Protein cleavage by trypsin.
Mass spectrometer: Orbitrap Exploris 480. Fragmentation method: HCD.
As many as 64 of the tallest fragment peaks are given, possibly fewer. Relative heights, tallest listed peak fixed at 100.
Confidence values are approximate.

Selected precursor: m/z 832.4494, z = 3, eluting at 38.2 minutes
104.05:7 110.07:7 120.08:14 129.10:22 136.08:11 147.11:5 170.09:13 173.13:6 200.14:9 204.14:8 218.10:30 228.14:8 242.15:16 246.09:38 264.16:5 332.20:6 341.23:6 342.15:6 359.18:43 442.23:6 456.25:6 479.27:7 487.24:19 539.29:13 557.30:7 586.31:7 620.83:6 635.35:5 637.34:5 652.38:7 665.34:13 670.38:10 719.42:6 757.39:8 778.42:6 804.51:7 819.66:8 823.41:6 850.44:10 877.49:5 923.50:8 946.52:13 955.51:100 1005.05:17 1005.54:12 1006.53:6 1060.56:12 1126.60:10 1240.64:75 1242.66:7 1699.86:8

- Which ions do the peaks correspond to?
  147.11 y1 +K; 204.14 y2 +G; 332.20 y4 +GA; 479.27 y5 +F; 665.34 y7 +GE; 778.42 y8 +I; 877.49 y9 +V; 1006.53 y10 +E; 1240.64 y12 +PH; 620.83 y12++; 1699.86 y17; 850.44 y17++; 955.51 y19++ +PL; 1005.05 y20++ +V; 246.09 b2 +NM; 359.18 b3 +I; 487.24 b4 +Q; 586.31 b5 +V; 129.10 y1-H2O; 946.52 y19-H2O++; 1060.56 y21-NH3++; 342.15 b3-NH3; 218.10 a2; 200.14 internal-QV-CO; 228.14 internal-QV; 242.15 internal-IQ; 557.30 internal-PLSGTT; 104.05 immonium M; 110.07 immonium H; 120.08 immonium F

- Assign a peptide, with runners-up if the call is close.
  NMIQVPLSGTTIPHEVIGEFGAGK
Match confidence: 0.90
Other possibilities: none

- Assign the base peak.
  That's y19++ at m/z 955.51, in other words the last 19 residues (PLSGTTIPHEVIGEFGAGK), charge 2+.